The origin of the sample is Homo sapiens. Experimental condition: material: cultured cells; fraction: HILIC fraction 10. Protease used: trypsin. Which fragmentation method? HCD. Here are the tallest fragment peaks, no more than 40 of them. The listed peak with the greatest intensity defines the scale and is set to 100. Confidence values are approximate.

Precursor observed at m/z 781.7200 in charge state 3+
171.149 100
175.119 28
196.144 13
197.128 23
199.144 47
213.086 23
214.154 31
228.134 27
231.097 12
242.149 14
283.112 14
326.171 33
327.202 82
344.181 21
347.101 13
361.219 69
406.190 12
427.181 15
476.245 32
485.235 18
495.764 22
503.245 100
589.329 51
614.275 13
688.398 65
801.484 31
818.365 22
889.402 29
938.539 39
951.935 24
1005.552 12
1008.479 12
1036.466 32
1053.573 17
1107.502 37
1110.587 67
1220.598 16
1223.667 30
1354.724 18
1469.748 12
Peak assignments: a(2) 171.15; b(3) 327.20; y(3) 361.22; y(10) 1110.59; y(6) 688.40; y(5) 589.33; b(2) 199.14; y(8) 938.54; y(4) 476.25; y(7) 801.48; internal QL-CO 214.15; y(11) 1223.67; y(1) 175.12; internal VQ 228.13; y(17)^2 951.94; y(12) 1354.72; y(9) 1053.57; internal QL 242.15; internal DAC[Carbamidomethyl] 347.10; y(13) 1469.75; y(18)^2 1008.48
Ranked matches:
1) VVQLSDAC[Carbamidomethyl]DMLGDHIVLDSVR as its M+1 isotope (fairly high, 90%)
Elemental formula: C98H164N28O34S2 | Monoisotopic mass: 2341.1406 Da | Share of listed intensity explained: 63% | Bonds covered: 15 of 20 | Protein match: Schlafen family member 11 (SLFN11, Q7Z7L1) | Protein positions: 835-855 | Residues whose order the peaks leave open: S5-C8, S19-V20